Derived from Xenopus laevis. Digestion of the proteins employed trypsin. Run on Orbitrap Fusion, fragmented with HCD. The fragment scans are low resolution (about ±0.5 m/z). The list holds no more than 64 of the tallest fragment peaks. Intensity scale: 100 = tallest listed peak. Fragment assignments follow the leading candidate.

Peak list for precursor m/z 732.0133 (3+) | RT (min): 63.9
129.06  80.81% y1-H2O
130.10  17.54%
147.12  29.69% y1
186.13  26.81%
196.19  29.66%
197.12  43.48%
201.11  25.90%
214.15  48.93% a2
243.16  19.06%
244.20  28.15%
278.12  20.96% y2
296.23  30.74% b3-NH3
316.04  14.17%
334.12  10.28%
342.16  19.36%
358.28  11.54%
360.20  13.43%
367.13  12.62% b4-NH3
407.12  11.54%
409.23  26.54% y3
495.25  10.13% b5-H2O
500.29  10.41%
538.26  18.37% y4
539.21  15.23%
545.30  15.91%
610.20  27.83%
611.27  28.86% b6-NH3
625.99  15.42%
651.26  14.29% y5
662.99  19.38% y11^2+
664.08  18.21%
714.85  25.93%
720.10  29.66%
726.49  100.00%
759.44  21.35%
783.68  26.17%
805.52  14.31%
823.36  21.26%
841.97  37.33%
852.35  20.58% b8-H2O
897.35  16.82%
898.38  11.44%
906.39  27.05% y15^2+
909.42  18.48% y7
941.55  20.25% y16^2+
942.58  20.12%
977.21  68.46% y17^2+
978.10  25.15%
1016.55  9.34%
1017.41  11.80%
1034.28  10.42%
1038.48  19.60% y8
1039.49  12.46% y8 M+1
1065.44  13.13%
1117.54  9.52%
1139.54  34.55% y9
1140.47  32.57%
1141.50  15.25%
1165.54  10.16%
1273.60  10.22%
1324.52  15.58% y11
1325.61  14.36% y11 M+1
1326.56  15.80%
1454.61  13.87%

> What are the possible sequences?
QLAAEDLEGKTEEEIEMMK
ID confidence: 0.99

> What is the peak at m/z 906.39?
Ion y15^2+ is the peak at m/z 906.39: the last 15 residues (EDLEGKTEEEIEMMK), charge 2+.